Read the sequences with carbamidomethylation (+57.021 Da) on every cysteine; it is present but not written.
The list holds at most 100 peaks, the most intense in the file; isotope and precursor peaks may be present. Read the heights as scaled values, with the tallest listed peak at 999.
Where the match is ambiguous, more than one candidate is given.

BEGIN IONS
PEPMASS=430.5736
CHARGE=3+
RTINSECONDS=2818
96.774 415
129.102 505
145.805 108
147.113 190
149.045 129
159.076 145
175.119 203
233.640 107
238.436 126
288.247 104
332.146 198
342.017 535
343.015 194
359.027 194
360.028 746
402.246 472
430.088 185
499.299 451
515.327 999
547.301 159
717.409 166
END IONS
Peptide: KETETSVLLNR
Confidence: 90%
Modifications: none
Elemental formula: C54H96N16O20
Monoisotopic mass: 1288.6987 Da
Error: +0.2 ppm
Matched intensity: 30%
Bonds covered: 3 of 10
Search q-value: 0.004
Source protein: 3-dehydroquinate synthase (aroB, P31102)
Location: 306-316
Taxon: Bacillus subtilis
Neutral mass: 1288.699 Da
Order not shown by the fragments: K1-V7, L9-N10
Interpreted peaks: 175.12 (y1), 402.25 (y3), 515.33 (y4), 332.15 (int(TET))

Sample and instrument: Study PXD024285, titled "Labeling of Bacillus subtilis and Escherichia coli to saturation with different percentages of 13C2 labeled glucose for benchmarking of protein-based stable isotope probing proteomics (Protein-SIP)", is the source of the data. Species listed for the study: Escherichia coli and Bacillus subtilis subsp. subtilis 6051-HGW. Sample conditions: strain: ATCC 6051; material: cells; medium: Bacillus minimal medium with glucose; treatment: glucose-2-13C labeling; dose: 0% 13C2 glucose (natural abundance). Digestion was done with trypsin. Measured on Q Exactive Plus (HCD).